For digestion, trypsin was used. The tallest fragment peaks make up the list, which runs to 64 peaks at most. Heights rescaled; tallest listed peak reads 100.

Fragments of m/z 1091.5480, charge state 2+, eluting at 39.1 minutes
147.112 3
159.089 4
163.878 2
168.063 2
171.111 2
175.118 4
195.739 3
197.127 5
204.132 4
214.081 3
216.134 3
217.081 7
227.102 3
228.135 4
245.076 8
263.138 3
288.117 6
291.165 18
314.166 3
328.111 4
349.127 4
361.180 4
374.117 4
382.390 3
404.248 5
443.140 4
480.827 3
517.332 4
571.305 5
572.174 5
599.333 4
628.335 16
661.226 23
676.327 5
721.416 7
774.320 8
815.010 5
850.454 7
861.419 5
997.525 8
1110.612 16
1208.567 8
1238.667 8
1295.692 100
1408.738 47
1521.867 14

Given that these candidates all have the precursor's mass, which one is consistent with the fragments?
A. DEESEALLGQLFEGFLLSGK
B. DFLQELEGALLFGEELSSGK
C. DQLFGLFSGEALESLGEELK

Answer: A
Matched b and y ions per candidate: 16 for A, 3 for B and 1 for C.

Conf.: near certain
What each peak is: y1 (147.112); y2 (204.132); y3 (291.165); y4 (404.248); y5 (517.332); y7 (721.416); y8 (850.454); y9 (997.525); y10 (1110.612); y11 (1238.667); y12 (1295.692); y14 (1521.867); b2 (245.076); b3 (374.117); b6 (661.226); b7 (774.320); b4-H2O (443.140); b5-H2O (572.174); a2 (217.081); int. LG (171.111); int. SEA (288.117)